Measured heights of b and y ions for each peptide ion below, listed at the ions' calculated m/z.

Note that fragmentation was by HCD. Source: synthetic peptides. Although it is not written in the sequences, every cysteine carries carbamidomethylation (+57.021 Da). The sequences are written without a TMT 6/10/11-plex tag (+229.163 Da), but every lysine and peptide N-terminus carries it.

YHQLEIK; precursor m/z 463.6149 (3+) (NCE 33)
329.679 <100> b3(2+)
530.292 <53> b2
265.650 <50> b2(2+)
618.402 <43> y3
376.276 <40> y1
731.486 <38> y4
489.360 <36> y2
386.221 <12> b4(2+)
450.742 <12> b5(2+)
366.247 <6> y4(2+)
859.545 <6> y5
498.806 <2> y6(2+)
507.285 <2> b6(2+)
245.184 <1> y2(2+)
430.276 <1> y5(2+)

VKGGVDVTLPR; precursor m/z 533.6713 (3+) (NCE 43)
507.821 <100> b6(2+)
585.372 <36> y5
557.355 <21> b7(2+)
607.879 <17> b8(2+)
272.172 <16> y2
175.119 <15> y1
635.888 <10> y10(2+)
329.239 <9> b1
400.773 <8> b4(2+)
450.308 <7> b5(2+)
486.303 <6> y4
913.510 <6> y9
700.399 <5> y6
385.256 <4> y3
856.489 <4> y8
343.752 <3> b2(2+)
1014.635 <3> b6
372.263 <2> b3(2+)
664.421 <2> b9(2+)
712.948 <2> b10(2+)
799.467 <1> y7
1214.751 <1> b8

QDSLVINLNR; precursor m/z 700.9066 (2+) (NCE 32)
928.557 <100> y8
772.440 <99> b5
473.256 <89> b2
673.372 <65> b4
175.119 <61> y1
1043.584 <51> y9
885.524 <49> b6
999.567 <41> b7
358.229 <36> b1
1226.694 <27> b9
629.373 <19> y5
560.288 <18> b3
728.441 <18> y6
516.289 <13> y4
841.525 <13> y7
1112.651 <13> b8
289.162 <8> y2
402.246 <5> y3

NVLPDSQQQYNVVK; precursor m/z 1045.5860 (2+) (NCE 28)
556.366 <100> b3
1534.806 <51> y11
443.282 <41> b2
376.276 <37> y1
768.445 <37> b5
1322.727 <25> y9
475.344 <20> y2
344.213 <14> b1
688.456 <11> y4
767.907 <8> y11(2+)
851.519 <7> y5
1107.636 <7> y7
1647.890 <7> y12
983.536 <6> b7
574.413 <5> y3
979.577 <5> y6
1239.653 <5> b9
1615.828 <5> b12
855.477 <4> b6
1111.594 <4> b8
1235.695 <4> y8
1516.759 <4> b11
1402.716 <3> b10
824.449 <2> y12(2+)
1746.959 <2> y13

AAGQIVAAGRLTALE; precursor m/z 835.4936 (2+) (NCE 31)
761.967 <100> b14(2+)
301.207 <56> b1
705.425 <56> b13(2+)
670.409 <55> b5
557.324 <43> b4
372.244 <41> b2
769.477 <38> b6
562.841 <34> b10(2+)
1000.579 <31> y10
901.510 <29> y9
840.514 <26> b7
669.906 <22> b12(2+)
429.266 <17> b3
759.436 <17> y7
830.473 <16> y8
911.551 <15> b8
1369.780 <15> y14
619.383 <13> b11(2+)
1298.743 <13> y13
1113.663 <12> y11
261.145 <10> y2
1241.721 <4> y12
148.060 <3> y1
968.573 <3> b9
332.182 <2> y3
433.229 <2> y4
546.313 <2> y5
702.414 <2> y6

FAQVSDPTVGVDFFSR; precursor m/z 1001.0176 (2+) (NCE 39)
1124.573 <100> y10
556.288 <68> y4
877.462 <54> b6
576.334 <49> b3
377.239 <38> b1
448.276 <30> b2
675.403 <17> b4
175.119 <15> y1
762.435 <8> b5
827.405 <7> y7
1326.632 <6> y12
409.219 <5> y3
671.315 <5> y5
262.151 <4> y2
1075.562 <4> b8
926.473 <3> y8
1425.701 <3> y13
1445.747 <3> b12
1174.631 <2> b9
1231.652 <2> b10
1239.600 <2> y11
1624.797 <2> y15
1027.521 <1> y9
1553.759 <1> y14

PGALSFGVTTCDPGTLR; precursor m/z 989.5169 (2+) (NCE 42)
543.325 <100> y5
455.282 <21> b3
175.119 <19> y1
384.244 <13> b2
568.366 <9> b4
655.398 <8> b5
859.488 <7> b7
288.203 <3> y2
802.466 <3> b6
958.556 <2> b8
446.272 <1> y4
1435.709 <1> b12

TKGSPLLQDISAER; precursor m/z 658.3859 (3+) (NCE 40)
575.315 <100> y5
521.837 <99> b6(2+)
175.119 <86> y1
416.768 <82> b4(2+)
699.922 <75> b9(2+)
578.379 <37> b7(2+)
818.400 <30> y7
931.484 <29> y8
690.342 <27> y6
462.231 <24> y4
1141.621 <22> y10
642.408 <17> b8(2+)
373.252 <15> b3(2+)
832.529 <12> b4
465.295 <11> b5(2+)
331.218 <10> b1
375.199 <9> y3
1042.666 <9> b6
1044.568 <9> y9
1285.675 <9> y12
344.742 <8> b2(2+)
900.019 <8> b13(2+)
304.162 <6> y2
745.497 <6> b3
821.970 <6> y13(2+)
756.464 <4> b10(2+)
1155.750 <4> b7
1228.653 <4> y11
688.476 <3> b2
799.980 <3> b11(2+)
1398.836 <2> b9

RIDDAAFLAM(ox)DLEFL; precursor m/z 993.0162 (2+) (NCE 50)
729.409 <100> b4
614.382 <56> b3
871.484 <52> b6
386.271 <43> b1
509.780 <40> b7(2+)
800.446 <33> b5
1018.552 <28> b7
499.355 <11> b2
566.322 <11> b8(2+)
132.102 <8> y1
279.170 <7> y2
1131.636 <4> b8
601.840 <3> b9(2+)

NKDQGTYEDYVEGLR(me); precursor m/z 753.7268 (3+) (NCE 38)
408.753 <100> b3(2+)
755.383 <96> b9(2+)
189.135 <38> y1
750.414 <35> y6
359.240 <32> y3
836.915 <29> b10(2+)
551.816 <19> b6(2+)
501.293 <13> b5(2+)
697.869 <13> b8(2+)
865.441 <12> y7
633.348 <11> b7(2+)
950.970 <11> b12(2+)
472.782 <10> b4(2+)
886.449 <10> b11(2+)
994.484 <10> y8
1443.675 <10> y12
344.213 <9> b1
488.283 <9> y4
587.351 <9> y5
1157.547 <9> y9
979.481 <8> b13(2+)
816.498 <6> b3
1258.595 <5> y10
1315.616 <5> y11
351.239 <4> b2(2+)
958.484 <4> y14(2+)

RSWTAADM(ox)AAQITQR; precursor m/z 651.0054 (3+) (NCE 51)
509.269 <100> b7(2+)
175.119 <59> y1
404.225 <22> y3
380.719 <20> b4(2+)
416.237 <19> b5(2+)
716.405 <19> y6
303.178 <17> y2
451.756 <16> b6(2+)
787.442 <16> y7
517.309 <15> y4
1017.531 <14> b7
193.639 <13> b1(2+)
386.271 <12> b1
237.155 <11> b2(2+)
358.706 <11> y6(2+)
645.368 <10> y5
760.430 <9> b4
831.467 <7> b5
330.195 <5> b3(2+)
394.225 <4> y7(2+)
582.787 <4> b8(2+)
659.383 <4> b3
902.505 <4> b6

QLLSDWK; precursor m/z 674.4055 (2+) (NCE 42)
358.229 <100> b1
562.355 <49> y2
471.313 <39> b2
376.276 <31> y1
786.456 <22> b5
584.397 <14> b3
764.414 <11> y4
877.498 <7> y5
677.382 <6> y3
990.582 <6> y6
671.429 <5> b4
972.535 <2> b6